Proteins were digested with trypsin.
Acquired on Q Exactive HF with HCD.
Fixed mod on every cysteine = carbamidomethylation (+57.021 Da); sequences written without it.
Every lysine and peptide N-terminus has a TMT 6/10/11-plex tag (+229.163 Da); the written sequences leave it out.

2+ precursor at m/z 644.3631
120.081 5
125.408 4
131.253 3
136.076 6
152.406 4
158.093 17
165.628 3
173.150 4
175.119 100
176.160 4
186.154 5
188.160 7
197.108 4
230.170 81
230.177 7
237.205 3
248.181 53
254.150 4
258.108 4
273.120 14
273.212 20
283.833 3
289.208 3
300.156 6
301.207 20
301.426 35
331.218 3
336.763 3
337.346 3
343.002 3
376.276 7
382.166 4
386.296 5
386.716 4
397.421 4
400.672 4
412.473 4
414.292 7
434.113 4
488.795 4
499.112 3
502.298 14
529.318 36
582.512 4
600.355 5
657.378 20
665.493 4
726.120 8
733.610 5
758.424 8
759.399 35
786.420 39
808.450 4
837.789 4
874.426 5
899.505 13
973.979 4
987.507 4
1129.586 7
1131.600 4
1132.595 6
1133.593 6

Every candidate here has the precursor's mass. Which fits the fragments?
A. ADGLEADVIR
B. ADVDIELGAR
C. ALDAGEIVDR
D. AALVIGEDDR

C. The b and y ion matches total 5 for A, 3 for B, 12 for C and 3 for D.

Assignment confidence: almost certain, 99%
What each peak is:
y1-NH3+: 158.093
y1+: 175.119
intact tag: 230.170
AGE internal: 258.108
y2-NH3+: 273.120
a1+: 273.212
LDA internal: 300.156
b1+: 301.207
a2+: 386.296
b2+: 414.292
y4+: 502.298
b3+: 529.318
b4+: 600.355
b5+: 657.378
a6+: 758.424
y7+: 759.399
b6+: 786.420
y8+: 874.426
b7+: 899.505
y9+: 987.507